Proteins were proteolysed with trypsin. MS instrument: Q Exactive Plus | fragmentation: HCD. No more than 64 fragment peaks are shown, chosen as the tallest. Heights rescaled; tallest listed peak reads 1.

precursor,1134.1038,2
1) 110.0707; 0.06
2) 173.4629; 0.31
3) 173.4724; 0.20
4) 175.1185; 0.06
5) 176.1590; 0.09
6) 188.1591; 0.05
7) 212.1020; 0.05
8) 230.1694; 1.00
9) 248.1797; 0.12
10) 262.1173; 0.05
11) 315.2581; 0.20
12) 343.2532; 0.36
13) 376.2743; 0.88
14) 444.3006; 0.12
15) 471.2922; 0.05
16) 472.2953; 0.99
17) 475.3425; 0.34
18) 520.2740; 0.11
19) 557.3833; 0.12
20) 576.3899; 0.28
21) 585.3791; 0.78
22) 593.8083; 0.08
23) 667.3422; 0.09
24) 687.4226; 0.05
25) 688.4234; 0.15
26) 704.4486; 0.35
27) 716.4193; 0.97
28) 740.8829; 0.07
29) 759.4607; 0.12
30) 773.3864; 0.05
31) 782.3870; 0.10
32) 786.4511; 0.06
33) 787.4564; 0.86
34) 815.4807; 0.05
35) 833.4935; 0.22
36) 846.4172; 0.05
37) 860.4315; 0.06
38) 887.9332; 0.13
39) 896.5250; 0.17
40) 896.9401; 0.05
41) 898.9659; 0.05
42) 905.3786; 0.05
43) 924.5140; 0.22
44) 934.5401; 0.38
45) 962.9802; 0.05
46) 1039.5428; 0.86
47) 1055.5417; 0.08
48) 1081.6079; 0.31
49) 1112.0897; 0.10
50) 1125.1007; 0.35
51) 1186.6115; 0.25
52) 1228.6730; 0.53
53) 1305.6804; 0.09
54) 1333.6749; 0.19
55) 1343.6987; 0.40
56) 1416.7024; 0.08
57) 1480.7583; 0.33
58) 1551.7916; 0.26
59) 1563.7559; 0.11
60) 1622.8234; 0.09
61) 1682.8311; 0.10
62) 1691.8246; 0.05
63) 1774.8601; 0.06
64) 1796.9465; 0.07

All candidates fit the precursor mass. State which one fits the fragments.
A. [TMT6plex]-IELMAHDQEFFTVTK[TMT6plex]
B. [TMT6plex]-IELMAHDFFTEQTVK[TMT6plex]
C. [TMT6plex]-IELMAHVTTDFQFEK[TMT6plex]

Select B ([TMT6plex]-IELMAHDFFTEQTVK[TMT6plex]).

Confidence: 99%
Marked peaks: 376.2743 y1, 475.3425 y2, 576.3899 y3, 704.4486 y4, 833.4935 y5, 934.5401 y6, 1081.6079 y7, 1228.6730 y8, 1343.6987 y9, 1480.7583 y10, 740.8829 y10 2+, 1551.7916 y11, 1682.8311 y12, 962.9802 y14 2+, 343.2532 b1, 472.2953 b2, 585.3791 b3, 716.4193 b4, 787.4564 b5, 924.5140 b6, 1039.5428 b7, 520.2740 b7 2+, 1186.6115 b8, 593.8083 b8 2+, 1333.6749 b9, 667.3422 b9 2+, 1563.7559 b11, 782.3870 b11 2+, 1691.8246 b12, 846.4172 b12 2+, 896.9401 b13 2+, 687.4226 y4-NH3, 815.4807 y5-H2O, 1416.7024 b10-H2O, 773.3864 b11-H2O 2+, 1774.8601 b13-H2O, 887.9332 b13-H2O 2+, 315.2581 a1, 444.3006 a2, 557.3833 a3, 688.4234 a4, 759.4607 a5, 896.5250 a6, 1305.6804 a9, 1125.1007 precursor-H2O 2+, 110.0707 imm. H, 230.1694 cleaved tag